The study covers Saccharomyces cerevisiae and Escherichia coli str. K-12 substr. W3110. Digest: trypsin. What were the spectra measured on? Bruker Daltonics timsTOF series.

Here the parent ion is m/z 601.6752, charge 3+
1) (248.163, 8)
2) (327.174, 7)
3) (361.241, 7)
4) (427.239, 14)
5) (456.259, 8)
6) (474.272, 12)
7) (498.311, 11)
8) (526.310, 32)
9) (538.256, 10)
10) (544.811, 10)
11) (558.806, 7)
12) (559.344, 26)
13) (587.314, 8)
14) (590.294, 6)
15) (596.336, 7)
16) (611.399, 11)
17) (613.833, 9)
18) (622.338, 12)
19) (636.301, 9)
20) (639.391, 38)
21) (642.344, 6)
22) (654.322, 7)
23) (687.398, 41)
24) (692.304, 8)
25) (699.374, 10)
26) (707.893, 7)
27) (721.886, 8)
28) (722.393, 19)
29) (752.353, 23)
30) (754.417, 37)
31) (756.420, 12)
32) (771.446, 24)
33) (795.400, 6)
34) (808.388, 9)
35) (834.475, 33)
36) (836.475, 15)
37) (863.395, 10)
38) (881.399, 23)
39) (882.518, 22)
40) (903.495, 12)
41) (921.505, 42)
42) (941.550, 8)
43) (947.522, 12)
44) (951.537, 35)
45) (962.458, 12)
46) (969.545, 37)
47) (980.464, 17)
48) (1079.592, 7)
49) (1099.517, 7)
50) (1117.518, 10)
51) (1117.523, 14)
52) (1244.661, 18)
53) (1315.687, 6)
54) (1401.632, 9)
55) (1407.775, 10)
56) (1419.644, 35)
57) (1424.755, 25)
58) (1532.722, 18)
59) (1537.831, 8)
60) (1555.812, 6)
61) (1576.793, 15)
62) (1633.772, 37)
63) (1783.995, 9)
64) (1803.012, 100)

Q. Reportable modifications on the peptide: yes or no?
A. None to report.

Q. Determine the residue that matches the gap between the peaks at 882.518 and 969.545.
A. The gap comes to 87.027. The residue that fits is serine (S), residue mass 87.032.

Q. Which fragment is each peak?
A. 248.163 (y2 +TK), 361.241 (y3 +I), 559.344 (y5 +PT), 687.398 (y7 +GA), 834.475 (y8 +F), 921.505 (y9 +S), 427.239 (b4), 526.310 (b5 +V), 639.391 (b6 +L), 754.417 (b7 +D), 882.518 (b8 +K), 969.545 (b9 +S), 558.806 (b10++ +F), 587.314 (b11++ +G), 1244.661 (b12 +A), 721.886 (b14++ +PT), 903.495 (y9-H2O), 951.537 (b9-H2O), 613.833 (b12-H2O++), 1424.755 (b14-H2O), 1537.831 (b15-H2O), 498.311 (a5), 611.399 (a6), 941.550 (a9), 1803.012 (precursor)

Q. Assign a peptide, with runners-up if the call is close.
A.
#1 GRNVVLDKSFGAPTITK, firm, 99%
Looks chimeric with: GITINTSHVEYDTPTR (3+), giving 752.353 (y6), 881.399 (y7), 980.464 (y8), 1117.523 (y9), 1419.644 (y12), 1532.722 (y13), 1633.772 (y14)